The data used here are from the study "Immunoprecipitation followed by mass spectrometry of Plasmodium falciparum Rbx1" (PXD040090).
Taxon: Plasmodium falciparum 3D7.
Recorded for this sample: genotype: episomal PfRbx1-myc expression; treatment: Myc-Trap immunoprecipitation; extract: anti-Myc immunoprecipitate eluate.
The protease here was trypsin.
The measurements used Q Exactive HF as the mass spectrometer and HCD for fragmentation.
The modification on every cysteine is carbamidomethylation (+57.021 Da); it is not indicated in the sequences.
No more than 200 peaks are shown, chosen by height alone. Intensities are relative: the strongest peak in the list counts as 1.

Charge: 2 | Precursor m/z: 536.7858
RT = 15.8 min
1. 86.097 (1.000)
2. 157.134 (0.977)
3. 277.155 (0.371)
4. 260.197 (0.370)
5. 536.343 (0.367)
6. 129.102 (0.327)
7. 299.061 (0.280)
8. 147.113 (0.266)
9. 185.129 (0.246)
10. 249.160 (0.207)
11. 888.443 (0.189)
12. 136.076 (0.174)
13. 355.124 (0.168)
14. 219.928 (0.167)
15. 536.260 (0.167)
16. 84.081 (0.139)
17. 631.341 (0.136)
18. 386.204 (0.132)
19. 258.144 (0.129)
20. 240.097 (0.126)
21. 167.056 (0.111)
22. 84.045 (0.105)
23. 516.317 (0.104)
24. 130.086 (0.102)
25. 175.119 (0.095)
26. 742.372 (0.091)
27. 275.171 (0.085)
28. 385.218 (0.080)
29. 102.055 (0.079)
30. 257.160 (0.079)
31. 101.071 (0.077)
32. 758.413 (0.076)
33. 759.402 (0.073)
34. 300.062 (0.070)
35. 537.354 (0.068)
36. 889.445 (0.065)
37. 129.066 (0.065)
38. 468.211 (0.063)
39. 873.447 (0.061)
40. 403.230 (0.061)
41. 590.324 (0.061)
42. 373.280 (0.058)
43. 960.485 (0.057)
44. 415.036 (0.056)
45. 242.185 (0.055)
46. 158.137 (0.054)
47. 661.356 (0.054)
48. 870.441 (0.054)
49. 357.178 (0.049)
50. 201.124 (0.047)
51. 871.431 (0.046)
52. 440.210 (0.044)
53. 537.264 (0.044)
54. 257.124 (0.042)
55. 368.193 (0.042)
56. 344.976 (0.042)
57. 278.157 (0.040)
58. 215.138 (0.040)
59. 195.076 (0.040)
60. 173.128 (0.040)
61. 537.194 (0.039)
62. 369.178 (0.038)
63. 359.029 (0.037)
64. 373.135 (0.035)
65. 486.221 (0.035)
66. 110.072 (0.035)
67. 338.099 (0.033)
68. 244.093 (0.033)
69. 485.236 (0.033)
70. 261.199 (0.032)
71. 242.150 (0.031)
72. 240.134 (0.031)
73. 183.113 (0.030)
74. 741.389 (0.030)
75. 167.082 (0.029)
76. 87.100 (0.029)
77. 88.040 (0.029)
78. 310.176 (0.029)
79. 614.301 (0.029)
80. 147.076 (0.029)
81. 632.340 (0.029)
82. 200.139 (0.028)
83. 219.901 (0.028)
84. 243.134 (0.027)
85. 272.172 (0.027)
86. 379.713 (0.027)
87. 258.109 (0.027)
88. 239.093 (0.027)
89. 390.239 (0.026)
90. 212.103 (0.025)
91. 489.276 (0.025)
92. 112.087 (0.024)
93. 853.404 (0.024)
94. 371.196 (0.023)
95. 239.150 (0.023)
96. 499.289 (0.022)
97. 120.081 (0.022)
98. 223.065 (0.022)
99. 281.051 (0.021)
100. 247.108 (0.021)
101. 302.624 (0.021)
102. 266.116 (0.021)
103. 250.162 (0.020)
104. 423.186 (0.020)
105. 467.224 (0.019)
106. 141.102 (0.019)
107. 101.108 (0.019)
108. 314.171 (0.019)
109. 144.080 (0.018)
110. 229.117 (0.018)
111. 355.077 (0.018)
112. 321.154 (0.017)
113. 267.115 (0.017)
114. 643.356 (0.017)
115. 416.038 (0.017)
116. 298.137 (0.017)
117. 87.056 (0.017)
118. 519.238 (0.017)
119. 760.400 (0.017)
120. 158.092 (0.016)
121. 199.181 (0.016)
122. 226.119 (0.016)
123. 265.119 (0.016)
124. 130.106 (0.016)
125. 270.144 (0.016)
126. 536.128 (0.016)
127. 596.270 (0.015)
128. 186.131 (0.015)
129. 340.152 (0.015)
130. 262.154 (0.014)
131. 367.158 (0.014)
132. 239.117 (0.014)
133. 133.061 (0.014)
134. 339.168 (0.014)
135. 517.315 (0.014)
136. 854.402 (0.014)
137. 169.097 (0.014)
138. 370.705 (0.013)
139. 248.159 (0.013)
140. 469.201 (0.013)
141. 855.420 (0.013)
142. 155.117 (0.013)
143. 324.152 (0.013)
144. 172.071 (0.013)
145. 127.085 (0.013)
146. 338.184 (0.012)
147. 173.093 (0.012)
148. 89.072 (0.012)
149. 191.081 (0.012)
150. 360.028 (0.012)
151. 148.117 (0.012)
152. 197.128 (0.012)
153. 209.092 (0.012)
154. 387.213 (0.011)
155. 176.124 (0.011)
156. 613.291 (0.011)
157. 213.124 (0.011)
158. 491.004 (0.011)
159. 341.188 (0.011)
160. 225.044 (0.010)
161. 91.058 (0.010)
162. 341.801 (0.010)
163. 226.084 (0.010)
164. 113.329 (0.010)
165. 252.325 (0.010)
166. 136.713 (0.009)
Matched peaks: [(84.045, "imm. E-H2O"), (84.081, "imm. K-NH3"), (86.097, "imm. L/I"), (87.100, "imm. L/I iso1"), (88.040, "imm. D"), (101.071, "imm. Q"), (101.108, "imm. K"), (102.055, "imm. E"), (129.102, "y1-H2O"), (130.086, "y1-NH3"), (130.106, "y1-H2O iso1"), (147.113, "y1"), (148.117, "y1 iso1"), (157.134, "a2"), (158.137, "a2 iso1"), (185.129, "b2"), (186.131, "b2 iso1"), (201.124, "internal DL-CO"), (215.138, "internal IE-CO"), (229.117, "internal DL"), (240.097, "internal EQ-H2O"), (242.150, "internal LQ"), (243.134, "internal IE"), (244.093, "internal QD"), (257.124, "internal QQ"), (257.160, "y2-H2O"), (258.109, "internal EQ"), (258.144, "y2-NH3"), (275.171, "y2"), (314.171, "b3"), (355.124, "internal EQD-H2O"), (357.178, "internal QDL"), (371.196, "y6-H2O++"), (373.135, "internal EQD"), (385.218, "y3-H2O"), (386.204, "y3-NH3"), (403.230, "y3"), (485.236, "internal QDLQ"), (486.221, "internal IEQD"), (499.289, "y4-NH3"), (516.317, "y4"), (631.341, "y5"), (632.340, "y5 iso1"), (741.389, "y6-H2O"), (742.372, "y6-NH3"), (759.402, "y6"), (760.400, "y6 iso1"), (888.443, "y7"), (889.445, "y7 iso1")]
Leading candidate: AIEQDLQQK
Confidence: confident, 99%
Chemical formula: C45H77N13O17; Mass error: +0.9 ppm; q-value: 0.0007; Protein match: Early transcribed membrane protein 10.2 (PF3D7_1033200, Q8IJ76); Position in protein: 39-47; Organism: Plasmodium falciparum